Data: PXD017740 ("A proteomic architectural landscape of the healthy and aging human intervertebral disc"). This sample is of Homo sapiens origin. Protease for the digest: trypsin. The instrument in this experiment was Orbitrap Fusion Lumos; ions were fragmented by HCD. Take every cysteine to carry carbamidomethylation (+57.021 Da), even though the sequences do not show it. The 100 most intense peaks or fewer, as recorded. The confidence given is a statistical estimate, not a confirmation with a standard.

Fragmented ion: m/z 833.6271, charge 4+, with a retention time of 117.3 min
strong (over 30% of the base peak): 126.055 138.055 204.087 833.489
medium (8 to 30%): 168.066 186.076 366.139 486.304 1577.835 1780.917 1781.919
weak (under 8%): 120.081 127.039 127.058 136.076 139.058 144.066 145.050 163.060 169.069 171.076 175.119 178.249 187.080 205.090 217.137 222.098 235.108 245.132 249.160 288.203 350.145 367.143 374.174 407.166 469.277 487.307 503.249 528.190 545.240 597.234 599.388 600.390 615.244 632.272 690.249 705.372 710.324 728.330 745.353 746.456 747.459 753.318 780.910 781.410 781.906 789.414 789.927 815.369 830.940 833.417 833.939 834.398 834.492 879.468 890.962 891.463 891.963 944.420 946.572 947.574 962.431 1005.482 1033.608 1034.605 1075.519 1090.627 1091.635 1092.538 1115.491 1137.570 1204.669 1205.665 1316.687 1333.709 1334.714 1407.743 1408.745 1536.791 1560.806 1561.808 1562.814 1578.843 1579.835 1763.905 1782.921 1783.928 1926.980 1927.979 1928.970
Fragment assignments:
imm F 120.081
ox HexNAc fragment 138.055
ox HexNAc fragment 13C 139.058
ox HexNAc fragment 144.066
ox HexNAc-2H2O 168.066
ox HexNAc-2H2O 13C 169.069
y(1)+ 175.119
ox HexNAc-H2O 186.076
ox HexNAc-H2O 13C 187.080
ox HexNAc 204.087
ox HexNAc 13C 205.090
a(2)+ 217.137
int(SF) 235.108
b(2)+ 245.132
ox HexHexNAc 366.139
ox HexHexNAc 13C 367.143
b(3)+ 374.174
y(4)-NH3+ 469.277
y(4)+ 486.304
y(4)+ 13C 487.307
ox Hex2HexNAc 528.190
y(5)+ 599.388
y(5)+ 13C 600.390
y(6)+ 746.456
y(6)+ 13C 747.459
Y0++ 789.414
Y1++ 890.962
Y1++ 13C 891.463
Y1++ 13C2 891.963
y(8)+ 946.572
y(8)+ 13C 947.574
y(9)+ 1033.608
y(9)+ 13C 1034.605
b(10)-NH3+ 1075.519
y(10)+ 1090.627
y(10)+ 13C 1091.635
b(10)+ 1092.538
y(11)+ 1204.669
y(11)+ 13C 1205.665
y(12)-NH3+ 1316.687
y(12)+ 1333.709
y(12)+ 13C 1334.714
Y0+ 1577.835
Y0+ 13C 1578.843
Y0+ 13C2 1579.835
Y1+ 1780.917
Y1+ 13C 1781.919
Y1+ 13C2 1782.921
Y1+ 13C3 1783.928
Y1+Fuc+ 1926.980
Y1+Fuc+ 13C 1927.979
Y1+Fuc+ 13C2 1928.970
Sequence: MIENGSLSFLPTLR plus an N-glycan near 1753 Da; its composition is open, taking the precursor as the M+1 isotope peak
Confidence in the match: fairly confident
Measured neutral mass: 3330.479 Da